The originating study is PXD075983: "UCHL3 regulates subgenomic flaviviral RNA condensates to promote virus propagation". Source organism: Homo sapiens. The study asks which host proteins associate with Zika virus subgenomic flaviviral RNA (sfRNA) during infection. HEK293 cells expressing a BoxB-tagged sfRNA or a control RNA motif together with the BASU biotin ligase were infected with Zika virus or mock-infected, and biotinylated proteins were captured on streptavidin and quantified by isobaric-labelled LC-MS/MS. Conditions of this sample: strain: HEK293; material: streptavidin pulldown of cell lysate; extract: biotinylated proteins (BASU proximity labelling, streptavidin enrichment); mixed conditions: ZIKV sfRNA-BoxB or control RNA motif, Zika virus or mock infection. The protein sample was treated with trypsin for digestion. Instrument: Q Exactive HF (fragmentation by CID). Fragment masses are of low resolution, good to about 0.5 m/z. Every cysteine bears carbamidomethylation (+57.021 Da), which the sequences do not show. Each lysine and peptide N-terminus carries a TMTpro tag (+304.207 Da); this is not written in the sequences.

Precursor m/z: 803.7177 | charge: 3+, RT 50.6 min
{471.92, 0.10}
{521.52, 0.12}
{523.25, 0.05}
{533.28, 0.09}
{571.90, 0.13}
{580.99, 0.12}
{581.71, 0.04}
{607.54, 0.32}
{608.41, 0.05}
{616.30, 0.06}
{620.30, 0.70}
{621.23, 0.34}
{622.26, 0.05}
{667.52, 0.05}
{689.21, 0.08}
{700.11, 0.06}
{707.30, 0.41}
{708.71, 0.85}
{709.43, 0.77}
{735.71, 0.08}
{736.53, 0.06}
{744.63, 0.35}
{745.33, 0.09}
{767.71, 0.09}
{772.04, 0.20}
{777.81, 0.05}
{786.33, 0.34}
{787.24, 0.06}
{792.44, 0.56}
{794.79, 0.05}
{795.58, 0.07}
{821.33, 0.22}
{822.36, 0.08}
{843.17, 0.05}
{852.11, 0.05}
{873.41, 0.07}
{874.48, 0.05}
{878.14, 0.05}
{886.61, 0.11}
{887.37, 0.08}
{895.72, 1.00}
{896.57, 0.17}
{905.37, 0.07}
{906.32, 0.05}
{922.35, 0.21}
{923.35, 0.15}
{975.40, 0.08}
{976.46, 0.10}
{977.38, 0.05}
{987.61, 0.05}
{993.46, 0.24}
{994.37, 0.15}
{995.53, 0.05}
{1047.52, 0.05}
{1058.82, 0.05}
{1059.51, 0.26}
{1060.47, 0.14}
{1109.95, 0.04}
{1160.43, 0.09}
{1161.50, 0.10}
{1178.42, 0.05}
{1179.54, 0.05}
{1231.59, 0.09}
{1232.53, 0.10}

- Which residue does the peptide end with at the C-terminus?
  Arginine (R)

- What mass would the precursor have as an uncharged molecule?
  It comes to 2408.131 Da, via (m/z − 1.00728) × 3.

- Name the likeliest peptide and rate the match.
    NNPNESVTANAATNSPSCTR (0.99)

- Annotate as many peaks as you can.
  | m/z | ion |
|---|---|
| 523.25 | y_4 |
| 533.28 | b_2 |
| 580.99 | y_11-H2O²⁺ or b_8²⁺ |
| 620.30 | y_5 |
| 621.23 | y_5 iso1 |
| 689.21 | y_6-H2O |
| 707.30 | y_6 |
| 708.71 | b_11²⁺ |
| 744.63 | b_12²⁺ |
| 821.33 | y_7 |
| 822.36 | y_7 iso1 |
| 852.11 | b_14²⁺ |
| 873.41 | b_5 |
| 874.48 | b_5 iso1 |
| 886.61 | b_15-H2O²⁺ |
| 895.72 | b_15²⁺ |
| 905.37 | y_8-NH3 |
| 906.32 | y_8-NH3 iso1 |
| 922.35 | y_8 |
| 923.35 | y_8 iso1 |
| 975.40 | y_9-H2O |
| 976.46 | y_9-NH3 |
| 977.38 | y_9-NH3 iso1 |
| 993.46 | y_9 |
| 994.37 | y_9 iso1 |
| 1059.51 | b_7 |
| 1060.47 | b_7 iso1 |
| 1160.43 | b_8 or y_11-H2O |
| 1161.50 | y_11-NH3 |
| 1178.42 | y_11 |
| 1231.59 | b_9 |
| 1232.53 | y_12-NH3 |

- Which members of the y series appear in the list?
  y4, y5, y6, y7, y8, y9 and y11.